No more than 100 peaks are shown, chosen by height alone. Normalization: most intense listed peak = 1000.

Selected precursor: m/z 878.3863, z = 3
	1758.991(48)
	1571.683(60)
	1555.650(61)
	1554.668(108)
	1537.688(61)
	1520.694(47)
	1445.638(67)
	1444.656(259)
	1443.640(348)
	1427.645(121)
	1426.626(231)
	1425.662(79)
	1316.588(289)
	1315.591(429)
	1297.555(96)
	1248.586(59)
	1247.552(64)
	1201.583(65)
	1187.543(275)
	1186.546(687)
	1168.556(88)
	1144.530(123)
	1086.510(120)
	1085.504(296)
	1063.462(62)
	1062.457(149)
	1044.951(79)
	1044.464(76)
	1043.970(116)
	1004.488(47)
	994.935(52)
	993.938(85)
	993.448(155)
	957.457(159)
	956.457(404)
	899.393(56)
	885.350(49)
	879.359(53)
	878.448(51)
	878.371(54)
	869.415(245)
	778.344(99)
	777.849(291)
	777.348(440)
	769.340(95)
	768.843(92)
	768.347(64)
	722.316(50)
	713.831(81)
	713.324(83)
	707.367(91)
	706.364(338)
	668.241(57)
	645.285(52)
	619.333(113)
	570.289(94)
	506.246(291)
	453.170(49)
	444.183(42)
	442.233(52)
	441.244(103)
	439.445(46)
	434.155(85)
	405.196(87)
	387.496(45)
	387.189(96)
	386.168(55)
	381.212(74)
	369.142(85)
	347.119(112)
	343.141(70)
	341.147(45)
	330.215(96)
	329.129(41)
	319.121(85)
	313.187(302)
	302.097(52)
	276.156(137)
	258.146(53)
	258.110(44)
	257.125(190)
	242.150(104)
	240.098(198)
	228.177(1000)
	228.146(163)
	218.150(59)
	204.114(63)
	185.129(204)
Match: WC[Carbamidomethyl]SLTGTYSGSWK[Carbamidomethyl]YC[Carbamidomethyl]AATDYAK
Confidence in the match: outside chance
Measured neutral mass: 2632.137 Da
Annotation:
m/z 218.150: y2+
m/z 319.121: a2+
m/z 347.119: b2+
m/z 381.212: y3+
m/z 434.155: b3+
m/z 777.348: b13-H2O++
m/z 777.849: b13-H2O++ iso1
m/z 778.344: b13-H2O++ iso2
m/z 899.393: y8+
m/z 993.448: y17++
m/z 1043.970: y18++
m/z 1044.464: y18++ iso1
m/z 1062.457: y9+
m/z 1063.462: y9+ iso1
m/z 1247.552: y10+
m/z 1520.694: y12+
m/z 1554.668: b13-NH3+
m/z 1571.683: b13+

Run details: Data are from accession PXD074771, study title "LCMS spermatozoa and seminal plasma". Sample: Equus caballus. Sample details: material: seminal plasma. Protease used: trypsin. Precursors were fragmented using HCD; instrument: Q Exactive HF.